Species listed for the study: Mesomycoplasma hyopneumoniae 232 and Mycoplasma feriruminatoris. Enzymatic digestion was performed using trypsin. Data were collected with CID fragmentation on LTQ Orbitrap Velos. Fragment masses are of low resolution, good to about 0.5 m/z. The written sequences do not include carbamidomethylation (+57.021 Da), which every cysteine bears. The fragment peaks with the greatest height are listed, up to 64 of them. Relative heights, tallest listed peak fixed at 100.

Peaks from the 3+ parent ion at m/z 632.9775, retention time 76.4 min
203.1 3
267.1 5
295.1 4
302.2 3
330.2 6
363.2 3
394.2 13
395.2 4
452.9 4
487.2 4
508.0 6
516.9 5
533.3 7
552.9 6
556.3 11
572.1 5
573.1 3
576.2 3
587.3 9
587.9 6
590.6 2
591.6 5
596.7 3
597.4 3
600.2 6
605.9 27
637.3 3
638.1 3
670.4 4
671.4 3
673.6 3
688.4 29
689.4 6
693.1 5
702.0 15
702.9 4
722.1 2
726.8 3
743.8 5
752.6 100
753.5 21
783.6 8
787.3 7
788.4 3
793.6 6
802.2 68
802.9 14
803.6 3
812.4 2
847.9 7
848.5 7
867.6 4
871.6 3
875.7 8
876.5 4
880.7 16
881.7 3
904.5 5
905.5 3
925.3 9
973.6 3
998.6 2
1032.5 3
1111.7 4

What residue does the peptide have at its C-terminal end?
That is lysine (K).

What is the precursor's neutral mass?
With 1.00728 as the proton mass, (m/z − 1.00728) × 3 = 1895.911 Da.

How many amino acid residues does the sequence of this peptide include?
Number of residues: 16.

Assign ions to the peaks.
295.1 b2; 363.2 y3; 394.2 b3; 395.2 b3 iso1; 452.9 y8 2+; 516.9 y9 2+; 533.3 y5; 670.4 y6; 702.0 y12 2+; 752.6 y13 2+; 802.2 y14 2+; 904.5 y8; 905.5 y8 iso1; 1032.5 y9

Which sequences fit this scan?
M[Oxidation]FVTELQQSFHGISEK (99%)

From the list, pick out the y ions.
y3, y5, y6, y8, y9, y12, y13 and y14.

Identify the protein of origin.
Ascorbate-specific PTS system EIIC component (sgaT, Q600R6, Mesomycoplasma hyopneumoniae), residues 383 to 398.

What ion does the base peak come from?
The annotation at m/z 752.6 is y13 2+, which stands for the last 13 residues (TELQQSFHGISEK), charge 2+.